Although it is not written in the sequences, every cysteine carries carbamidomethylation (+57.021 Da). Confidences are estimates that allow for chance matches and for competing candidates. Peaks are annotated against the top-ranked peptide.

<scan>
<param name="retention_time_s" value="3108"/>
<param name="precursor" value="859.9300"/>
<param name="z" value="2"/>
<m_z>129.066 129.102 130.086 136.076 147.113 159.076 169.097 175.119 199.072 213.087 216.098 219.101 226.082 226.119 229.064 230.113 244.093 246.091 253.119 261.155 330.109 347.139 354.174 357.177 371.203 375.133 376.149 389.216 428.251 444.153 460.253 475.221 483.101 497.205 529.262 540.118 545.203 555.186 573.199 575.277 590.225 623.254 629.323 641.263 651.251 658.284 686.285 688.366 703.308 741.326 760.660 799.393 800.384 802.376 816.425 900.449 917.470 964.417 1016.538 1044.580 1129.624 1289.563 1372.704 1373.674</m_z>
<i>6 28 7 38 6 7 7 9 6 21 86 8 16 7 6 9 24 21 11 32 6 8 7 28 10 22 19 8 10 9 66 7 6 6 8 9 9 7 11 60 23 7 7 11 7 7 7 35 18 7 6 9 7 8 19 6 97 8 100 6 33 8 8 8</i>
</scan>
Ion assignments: 147.113 [y1 +K], 261.155 [y2 +N], 389.216 [y3 +Q], 460.253 [y4 +A], 575.277 [y5 +D], 688.366 [y6 +I], 816.425 [y7 +Q], 917.470 [y8 +T], 1016.538 [y9 +V], 1129.624 [y10 +I], 1372.704 [y12 +NE], 216.098 [b2 +TN], 347.139 [b3 +M], 590.225 [b5 +NE], 703.308 [b6 +I], 802.376 [b7 +V], 129.102 [y1-H2O], 130.086 [y1-NH3], 371.203 [y3-H2O], 799.393 [y7-NH3], 900.449 [y8-NH3], 199.072 [b2-NH3], 330.109 [b3-NH3], 444.153 [b4-NH3], 573.199 [b5-NH3], 686.285 [b6-NH3], 226.082 [int. NE-H2O], 230.113 [int. TQ], 244.093 [int. NE], 246.091 [int. NM], 357.177 [int. NEI], 375.133 [int. MNE]
Peptide matches:
* TNMNEIVTQIDAQNK - fairly confident
Molecular formula: C70H119N21O27S | Error: +8.7 ppm | Share of listed intensity explained: 73% | From protein: AP-3 complex subunit sigma-1 (AP3S1, Q92572) | Residues: 132-146 | Residues the ladder does not order: T1-N2, N4-E5

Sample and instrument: organism=Homo sapiens. These are HCD spectra.